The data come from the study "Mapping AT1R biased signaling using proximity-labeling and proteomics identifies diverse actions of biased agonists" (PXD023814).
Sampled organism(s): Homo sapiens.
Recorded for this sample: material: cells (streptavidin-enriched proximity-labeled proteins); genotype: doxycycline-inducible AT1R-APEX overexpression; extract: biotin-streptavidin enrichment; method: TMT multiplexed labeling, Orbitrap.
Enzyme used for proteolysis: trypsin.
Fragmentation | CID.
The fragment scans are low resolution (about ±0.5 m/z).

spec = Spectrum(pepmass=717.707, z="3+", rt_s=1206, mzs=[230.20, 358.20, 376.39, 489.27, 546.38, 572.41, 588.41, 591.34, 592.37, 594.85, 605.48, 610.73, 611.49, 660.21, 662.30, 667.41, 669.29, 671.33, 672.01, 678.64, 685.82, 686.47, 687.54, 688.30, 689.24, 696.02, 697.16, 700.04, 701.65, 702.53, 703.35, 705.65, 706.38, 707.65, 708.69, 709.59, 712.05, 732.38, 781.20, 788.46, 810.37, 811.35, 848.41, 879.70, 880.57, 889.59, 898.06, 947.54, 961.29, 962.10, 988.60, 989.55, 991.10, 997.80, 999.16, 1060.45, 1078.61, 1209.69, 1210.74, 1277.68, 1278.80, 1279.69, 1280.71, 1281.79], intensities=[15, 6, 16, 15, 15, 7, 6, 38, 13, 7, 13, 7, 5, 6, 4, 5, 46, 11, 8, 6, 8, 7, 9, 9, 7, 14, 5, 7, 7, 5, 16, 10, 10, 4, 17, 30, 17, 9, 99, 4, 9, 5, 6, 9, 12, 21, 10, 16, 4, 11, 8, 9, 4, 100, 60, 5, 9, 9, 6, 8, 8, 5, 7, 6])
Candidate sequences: not identified
Precursor neutral mass: 2150.099 Da